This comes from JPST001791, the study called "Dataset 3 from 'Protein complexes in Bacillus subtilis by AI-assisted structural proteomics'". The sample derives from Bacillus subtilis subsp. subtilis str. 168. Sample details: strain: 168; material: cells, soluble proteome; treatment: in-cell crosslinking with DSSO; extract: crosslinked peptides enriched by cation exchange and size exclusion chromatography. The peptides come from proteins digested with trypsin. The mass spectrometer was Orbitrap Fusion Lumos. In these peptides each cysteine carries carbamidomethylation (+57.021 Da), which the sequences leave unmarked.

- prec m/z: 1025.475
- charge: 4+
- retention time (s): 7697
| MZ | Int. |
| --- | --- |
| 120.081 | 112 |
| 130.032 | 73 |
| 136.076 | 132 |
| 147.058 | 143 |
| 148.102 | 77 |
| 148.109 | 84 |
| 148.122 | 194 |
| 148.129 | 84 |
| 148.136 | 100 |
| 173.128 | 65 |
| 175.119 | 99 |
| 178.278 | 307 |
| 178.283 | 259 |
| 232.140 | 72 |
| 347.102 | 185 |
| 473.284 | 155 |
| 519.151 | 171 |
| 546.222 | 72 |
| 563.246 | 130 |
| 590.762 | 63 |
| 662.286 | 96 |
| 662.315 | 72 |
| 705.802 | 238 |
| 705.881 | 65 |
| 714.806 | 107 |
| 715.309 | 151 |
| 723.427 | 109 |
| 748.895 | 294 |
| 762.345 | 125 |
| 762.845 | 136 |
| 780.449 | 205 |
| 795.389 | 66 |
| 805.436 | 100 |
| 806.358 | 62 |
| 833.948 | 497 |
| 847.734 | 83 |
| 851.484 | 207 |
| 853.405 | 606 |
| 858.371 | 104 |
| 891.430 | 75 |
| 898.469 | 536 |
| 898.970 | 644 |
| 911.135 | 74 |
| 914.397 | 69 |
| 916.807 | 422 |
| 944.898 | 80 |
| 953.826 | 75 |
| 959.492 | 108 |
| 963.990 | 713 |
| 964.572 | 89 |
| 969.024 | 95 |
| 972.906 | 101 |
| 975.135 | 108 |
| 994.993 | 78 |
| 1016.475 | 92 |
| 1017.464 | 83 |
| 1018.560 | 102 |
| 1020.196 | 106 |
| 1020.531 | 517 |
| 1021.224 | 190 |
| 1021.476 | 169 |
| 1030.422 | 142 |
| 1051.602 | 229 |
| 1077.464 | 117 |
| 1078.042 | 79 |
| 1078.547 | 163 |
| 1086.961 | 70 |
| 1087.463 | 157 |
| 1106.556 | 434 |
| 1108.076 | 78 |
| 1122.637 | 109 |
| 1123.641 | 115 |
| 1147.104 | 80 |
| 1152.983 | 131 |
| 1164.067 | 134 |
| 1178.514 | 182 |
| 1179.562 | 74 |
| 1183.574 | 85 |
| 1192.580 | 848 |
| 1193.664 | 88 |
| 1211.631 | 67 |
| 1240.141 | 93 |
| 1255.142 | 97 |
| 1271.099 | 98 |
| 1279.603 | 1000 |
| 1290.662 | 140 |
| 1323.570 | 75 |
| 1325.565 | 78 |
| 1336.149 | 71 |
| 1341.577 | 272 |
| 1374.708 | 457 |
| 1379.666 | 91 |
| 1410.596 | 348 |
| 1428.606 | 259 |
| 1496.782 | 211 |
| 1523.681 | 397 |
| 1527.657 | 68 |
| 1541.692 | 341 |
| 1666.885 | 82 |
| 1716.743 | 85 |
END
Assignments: none made
Proposed sequence: no confident match
Neutral mass: 4097.871 Da